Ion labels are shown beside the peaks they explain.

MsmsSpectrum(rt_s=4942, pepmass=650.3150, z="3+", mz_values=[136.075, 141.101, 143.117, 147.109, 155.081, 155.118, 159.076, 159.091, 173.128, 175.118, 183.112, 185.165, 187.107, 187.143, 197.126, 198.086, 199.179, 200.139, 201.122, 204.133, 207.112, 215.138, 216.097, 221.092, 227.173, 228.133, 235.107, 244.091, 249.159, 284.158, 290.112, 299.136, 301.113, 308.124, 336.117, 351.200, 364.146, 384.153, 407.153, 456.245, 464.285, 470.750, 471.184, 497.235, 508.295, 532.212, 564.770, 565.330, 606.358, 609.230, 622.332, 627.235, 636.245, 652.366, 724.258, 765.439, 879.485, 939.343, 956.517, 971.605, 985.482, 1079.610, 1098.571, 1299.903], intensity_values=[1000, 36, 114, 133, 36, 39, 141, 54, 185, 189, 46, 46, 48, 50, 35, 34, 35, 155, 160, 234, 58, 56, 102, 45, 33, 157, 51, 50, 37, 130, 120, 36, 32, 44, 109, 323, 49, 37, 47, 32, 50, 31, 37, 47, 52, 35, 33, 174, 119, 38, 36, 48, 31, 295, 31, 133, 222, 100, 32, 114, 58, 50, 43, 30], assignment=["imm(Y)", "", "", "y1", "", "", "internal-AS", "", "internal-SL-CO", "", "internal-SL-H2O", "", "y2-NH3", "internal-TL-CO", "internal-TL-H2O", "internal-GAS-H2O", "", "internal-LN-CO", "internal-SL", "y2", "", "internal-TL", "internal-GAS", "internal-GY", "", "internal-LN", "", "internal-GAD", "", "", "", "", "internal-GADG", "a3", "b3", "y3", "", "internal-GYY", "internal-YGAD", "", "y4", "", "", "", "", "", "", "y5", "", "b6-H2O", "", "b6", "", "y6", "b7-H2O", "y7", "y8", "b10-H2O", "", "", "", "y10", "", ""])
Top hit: N[Deamidated]GYYGADGASLNLSTLFGK
Confidence in the match: very high, 98%
Monoisotopic mass: 1947.9214 Da
Organism: Phaeodactylum tricornutum
Observed mass: 1947.923 Da

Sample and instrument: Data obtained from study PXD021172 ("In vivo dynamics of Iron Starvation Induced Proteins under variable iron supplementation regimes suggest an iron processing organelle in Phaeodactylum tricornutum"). This one is from Phaeodactylum tricornutum. Cleavage enzyme: trypsin. The instrument used was Q Exactive Plus.